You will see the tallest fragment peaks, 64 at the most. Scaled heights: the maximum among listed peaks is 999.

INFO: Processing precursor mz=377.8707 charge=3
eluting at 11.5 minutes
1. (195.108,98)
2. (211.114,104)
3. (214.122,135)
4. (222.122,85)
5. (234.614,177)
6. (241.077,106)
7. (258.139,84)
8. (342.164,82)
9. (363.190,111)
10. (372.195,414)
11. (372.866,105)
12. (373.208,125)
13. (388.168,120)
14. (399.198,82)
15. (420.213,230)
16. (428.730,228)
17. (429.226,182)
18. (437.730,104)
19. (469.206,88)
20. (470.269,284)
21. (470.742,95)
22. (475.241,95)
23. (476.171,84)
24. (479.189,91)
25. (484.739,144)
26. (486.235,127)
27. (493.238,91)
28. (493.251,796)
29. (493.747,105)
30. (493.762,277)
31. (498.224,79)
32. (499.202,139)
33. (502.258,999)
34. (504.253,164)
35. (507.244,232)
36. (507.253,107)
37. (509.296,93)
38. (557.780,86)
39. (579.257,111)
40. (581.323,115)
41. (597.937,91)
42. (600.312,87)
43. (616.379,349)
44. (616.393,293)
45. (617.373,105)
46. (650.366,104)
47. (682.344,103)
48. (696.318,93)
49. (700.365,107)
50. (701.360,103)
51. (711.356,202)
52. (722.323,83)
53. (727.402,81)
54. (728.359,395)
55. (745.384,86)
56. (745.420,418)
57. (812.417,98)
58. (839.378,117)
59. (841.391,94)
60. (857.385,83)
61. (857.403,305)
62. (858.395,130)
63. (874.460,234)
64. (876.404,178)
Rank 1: KEEEARLEK
Est. probability: 0.99
Modifications: none
Calculated monoisotopic mass: 1130.5932 Da
Intensity explained: 42%
Bonds covered: 6 of 8
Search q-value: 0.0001
Order not fixed by the main ion series: A5-L7
What each peak is:
ion	m/z
y8^2	502.258
b8^2	493.251
y6	745.420
y5	616.379
int(EARL)	470.269
y7	874.460
b7-17^2	420.213
b7^2	428.730
y7-17^2	429.226
b8-17^2	484.739
b4-17	499.202
int(EEAR)	486.235
y6^2	373.208
y8-17^2	493.747
y7^2	437.730
y6-18	727.402
b4-18	498.224

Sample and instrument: Organism of origin: Candidatus Lokiarchaeum ossiferum. The sample: material: formaldehyde-crosslinked cell lysate; treatment: anti-Lokiactin antibody pull-down; extract: immunoprecipitation, on-bead digest. The proteins underwent trypsin digestion. Run on timsTOF HT.